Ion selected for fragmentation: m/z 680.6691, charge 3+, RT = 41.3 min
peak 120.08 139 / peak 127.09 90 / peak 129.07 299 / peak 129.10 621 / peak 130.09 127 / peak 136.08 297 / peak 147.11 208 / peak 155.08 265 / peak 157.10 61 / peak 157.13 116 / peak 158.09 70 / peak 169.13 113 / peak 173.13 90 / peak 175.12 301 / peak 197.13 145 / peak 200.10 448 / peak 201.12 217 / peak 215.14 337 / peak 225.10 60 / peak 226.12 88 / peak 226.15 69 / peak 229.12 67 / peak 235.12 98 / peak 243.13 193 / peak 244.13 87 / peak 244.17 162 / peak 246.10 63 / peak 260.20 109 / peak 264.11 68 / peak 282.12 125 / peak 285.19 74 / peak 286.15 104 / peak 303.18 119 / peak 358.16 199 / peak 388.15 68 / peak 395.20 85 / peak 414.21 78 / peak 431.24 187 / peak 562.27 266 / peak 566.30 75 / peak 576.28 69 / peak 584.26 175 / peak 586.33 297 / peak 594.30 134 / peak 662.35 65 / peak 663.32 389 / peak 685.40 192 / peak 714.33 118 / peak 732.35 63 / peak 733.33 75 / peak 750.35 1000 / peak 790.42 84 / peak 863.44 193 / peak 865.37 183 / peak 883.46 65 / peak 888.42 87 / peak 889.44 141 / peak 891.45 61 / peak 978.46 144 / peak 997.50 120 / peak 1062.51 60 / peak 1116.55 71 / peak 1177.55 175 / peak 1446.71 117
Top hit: GAALGSHPVTGNDLSTMQQR
Estimated confidence: secure, 99%
Not ruled out: n/a
Modifications: none
Elemental formula: C83H138N28O30S
Backbone bonds with an ion: 12 of 19
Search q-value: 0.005
Precursor neutral mass: 2038.985 Da
Ion assignments:
peak 120.08 139 unknown / peak 127.09 90 unknown / peak 129.07 299 b2 / peak 129.10 621 unknown / peak 130.09 127 unknown / peak 136.08 297 unknown / peak 147.11 208 unknown / peak 155.08 265 unknown / peak 157.10 61 unknown / peak 157.13 116 unknown / peak 158.09 70 y1-NH3 / peak 169.13 113 PV-CO internal / peak 173.13 90 VT-CO internal / peak 175.12 301 y1 / peak 197.13 145 PV internal / peak 200.10 448 b3 / peak 201.12 217 VT internal / peak 215.14 337 unknown / peak 225.10 60 SH internal / peak 226.12 88 unknown / peak 226.15 69 unknown / peak 229.12 67 DL internal / peak 235.12 98 HP internal / peak 243.13 193 unknown / peak 244.13 87 unknown / peak 244.17 162 unknown / peak 246.10 63 unknown / peak 260.20 109 unknown / peak 264.11 68 GSH-H2O internal / peak 282.12 125 GSH internal / peak 285.19 74 unknown / peak 286.15 104 y2-NH3 / peak 303.18 119 y2 / peak 358.16 199 unknown / peak 388.15 68 TGND internal / peak 395.20 85 LGSH internal / peak 414.21 78 y3-NH3 / peak 431.24 187 y3 / peak 562.27 266 y4 / peak 566.30 75 a7 / peak 576.28 69 b7-H2O / peak 584.26 175 PVTGND internal / peak 586.33 297 unknown / peak 594.30 134 b7 / peak 662.35 65 unknown / peak 663.32 389 y5 / peak 685.40 192 unknown / peak 714.33 118 unknown / peak 732.35 63 y6-H2O / peak 733.33 75 y6-NH3 / peak 750.35 1000 y6 / peak 790.42 84 b9 / peak 863.44 193 y7 / peak 865.37 183 unknown / peak 883.46 65 unknown / peak 888.42 87 unknown / peak 889.44 141 unknown / peak 891.45 61 unknown / peak 978.46 144 y8 / peak 997.50 120 unknown / peak 1062.51 60 unknown / peak 1116.55 71 unknown / peak 1177.55 175 b13 / peak 1446.71 117 y13

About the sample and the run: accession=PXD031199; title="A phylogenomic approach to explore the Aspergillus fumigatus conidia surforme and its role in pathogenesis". Sample conditions: material: conidial surface peptides (trypsin shaving); medium: potato dextrose agar. Protein digestion was performed with trypsin. Data were collected on Q Exactive HF.